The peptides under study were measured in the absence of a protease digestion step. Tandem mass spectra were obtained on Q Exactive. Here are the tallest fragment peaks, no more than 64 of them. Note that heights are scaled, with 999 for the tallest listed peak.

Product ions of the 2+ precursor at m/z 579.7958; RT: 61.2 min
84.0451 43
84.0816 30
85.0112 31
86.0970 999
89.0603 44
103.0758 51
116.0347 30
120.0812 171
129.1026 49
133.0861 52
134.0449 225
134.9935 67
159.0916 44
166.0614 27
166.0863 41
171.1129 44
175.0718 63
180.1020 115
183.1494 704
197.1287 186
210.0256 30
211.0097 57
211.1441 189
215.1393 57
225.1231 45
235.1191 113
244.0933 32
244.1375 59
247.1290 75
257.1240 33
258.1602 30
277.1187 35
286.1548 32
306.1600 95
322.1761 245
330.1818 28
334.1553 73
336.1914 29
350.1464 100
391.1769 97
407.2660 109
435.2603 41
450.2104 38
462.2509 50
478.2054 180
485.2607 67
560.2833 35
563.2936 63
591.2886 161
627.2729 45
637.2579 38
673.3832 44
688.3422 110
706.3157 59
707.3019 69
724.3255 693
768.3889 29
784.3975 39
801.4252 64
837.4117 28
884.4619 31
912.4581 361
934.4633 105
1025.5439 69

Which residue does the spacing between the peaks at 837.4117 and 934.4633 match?
The difference is 97.0516, which corresponds to proline (P), residue mass 97.0528.

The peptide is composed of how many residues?
Length: 10 residues.

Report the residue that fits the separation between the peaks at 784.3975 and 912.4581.
The gap amounts to 128.0606; the matching residue is glutamine (Q) at residue mass 128.0586.

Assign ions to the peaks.
y1	134.04
y2	247.13
y5	627.27
y6	724.33
y7	837.41
y8	934.46
b2	225.12
b3	322.18
b4	435.26
b7	784.40
b8	912.46
b9	1025.54
y1-H2O	116.03
y6-H2O	706.32
y6-NH3	707.30
a1	84.05
a2	197.13
a4	407.27
a8	884.46
IP-CO internal	183.15
IP internal	211.14
PH internal	235.12
DQ internal	244.09
PHD internal	350.15
PHDQ internal	478.21
PIPHD internal	560.28
PHDQL internal	591.29
PIPHDQ internal	688.34
immonium L/I	86.10

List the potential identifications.
1) [-17.0265]-QIPIPHDQLD 0.99

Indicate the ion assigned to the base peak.
The signal at m/z 86.0970 is annotated immonium L/I: the immonium ion of leucine or isoleucine.

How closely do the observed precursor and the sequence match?
Calculated m/z 579.7931 implies an error of +4.6 ppm.